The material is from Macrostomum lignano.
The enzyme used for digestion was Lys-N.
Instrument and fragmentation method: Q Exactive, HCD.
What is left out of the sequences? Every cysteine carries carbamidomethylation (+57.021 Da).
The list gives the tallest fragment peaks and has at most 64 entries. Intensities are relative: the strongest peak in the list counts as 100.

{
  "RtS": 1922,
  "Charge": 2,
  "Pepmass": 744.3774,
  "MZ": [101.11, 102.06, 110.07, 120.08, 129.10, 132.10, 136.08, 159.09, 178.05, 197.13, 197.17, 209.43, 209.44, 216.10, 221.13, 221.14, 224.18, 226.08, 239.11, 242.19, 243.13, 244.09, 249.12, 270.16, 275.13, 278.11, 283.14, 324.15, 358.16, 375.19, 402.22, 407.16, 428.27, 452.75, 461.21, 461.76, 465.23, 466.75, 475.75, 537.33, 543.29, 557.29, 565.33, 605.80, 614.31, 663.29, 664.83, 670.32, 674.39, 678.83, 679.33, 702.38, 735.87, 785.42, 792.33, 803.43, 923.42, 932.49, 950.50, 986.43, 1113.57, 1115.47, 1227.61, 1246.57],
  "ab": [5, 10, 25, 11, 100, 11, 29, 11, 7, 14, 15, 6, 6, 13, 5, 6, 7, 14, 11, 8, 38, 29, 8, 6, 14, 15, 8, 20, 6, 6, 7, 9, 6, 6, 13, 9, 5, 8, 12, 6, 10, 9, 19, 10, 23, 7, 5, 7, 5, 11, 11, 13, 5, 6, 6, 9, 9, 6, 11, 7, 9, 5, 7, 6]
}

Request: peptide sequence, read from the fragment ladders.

The neutral mass calculated from the precursor m/z 744.3774 and charge 2+ is 1486.740 Da.

y-ion ladder, read starting at the C-terminus, from H2O plus a proton (19.018):
y1 132.10: +113.08 = L/I
y3 375.19: +243.09 = a gap that could be D + Q, or E + N, or G + W
y ion 923.42: +548.23 = a gap, not read here
y ion 1246.57: +323.15 = a gap that could be H + W
The gap from the last y ion to the whole peptide (MH+) is 241.18, which corresponds to a gap that could be K + L/I

b series, reading in from the N-terminus, initial value a proton (1.007):
b2 242.19: +241.18 = a gap that could be K + L/I
b3 428.27: +186.08 = W
b4 565.33: +137.06 = H
b5 702.38: +137.05 = H
b6 803.43: +101.05 = T
b7 950.50: +147.07 = F
b8 1113.57: +163.07 = Y
b9 1227.61: +114.04 = N
Step from the last b ion to MH+ less water: 242.13 = a gap that could be E + L/I, or K + N

Given the precursor mass, the b ion at 1227.61 and the y ion at 132.10 break bonds that are 129.04 apart: E

Result: [gap 241.18]WHHTFYNEL, incomplete where a mass is shown. Read L as L or I.

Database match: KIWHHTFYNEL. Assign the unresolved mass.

The gap of 241.18 is KI, calculated 241.179.
Its calculated mass is 1486.736 Da, and the precursor gives 1486.740.

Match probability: 0.99
Identified fragments: y1 +L = 132.10, y3 +NE = 375.19, y7 = 923.42, y9 +WH = 1246.57, b2 +KI = 242.19, b3 +W = 428.27, b4 +H = 565.33, b5 +H = 702.38, b6 +T = 803.43, b6++ = 402.22, b7 +F = 950.50, b7++ = 475.75, b8 +Y = 1113.57, b8++ = 557.29, b9 +N = 1227.61, b9++ = 614.31, b10++ +E = 678.83, y2-H2O = 243.13, y3-NH3 = 358.16, b2-H2O = 224.18, b6-H2O = 785.42, b7-H2O = 932.49, b7-H2O++ = 466.75, b9-NH3++ = 605.80, b10-NH3++ = 670.32, a1 = 101.11, a4 = 537.33, a5 = 674.39, precursor-NH3++ = 735.87, internal NE-CO = 216.10, internal TF-CO = 221.13, internal NE-H2O = 226.08, internal HT = 239.11, internal NE = 244.09, internal TF = 249.12, internal HH = 275.13, internal YN = 278.11, internal WH = 324.15, internal YNE = 407.16, internal WHH = 461.21, immonium E = 102.06, immonium H = 110.07, immonium F = 120.08, immonium Y = 136.08, immonium W = 159.09, b10++ 13C = 679.33